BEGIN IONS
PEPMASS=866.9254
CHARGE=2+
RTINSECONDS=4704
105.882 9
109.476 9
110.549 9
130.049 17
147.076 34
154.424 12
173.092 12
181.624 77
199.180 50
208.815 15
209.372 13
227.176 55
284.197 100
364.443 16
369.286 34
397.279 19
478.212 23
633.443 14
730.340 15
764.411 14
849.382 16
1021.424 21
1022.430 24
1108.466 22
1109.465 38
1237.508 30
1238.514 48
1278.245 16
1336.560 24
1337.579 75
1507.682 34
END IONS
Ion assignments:
m/z 199.180: a2
m/z 227.176: b2
m/z 284.197: b3
m/z 369.286: a4
m/z 397.279: b4
m/z 478.212: y4
m/z 849.382: y7
m/z 1021.424: y9
m/z 1022.430: y9 iso1
m/z 1108.466: y10
m/z 1237.508: y11
m/z 1336.560: y12
Sequence: ILGIVESGDIEEDESK
ID confidence: 0.99
Formula: C73H121N17O31
Monoisotopic mass: 1731.8414 Da
Bond coverage: 8 of 15

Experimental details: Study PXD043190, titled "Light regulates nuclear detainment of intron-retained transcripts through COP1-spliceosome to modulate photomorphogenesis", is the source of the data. The sample material stems from Arabidopsis thaliana. Conditions of this sample: genotype: DCS1 overexpression (YFP tag); treatment: immunoprecipitation bait DCS1 (YFP tag). Protease for the digest: trypsin. Mass spectrometer Orbitrap Fusion, fragmentation HCD.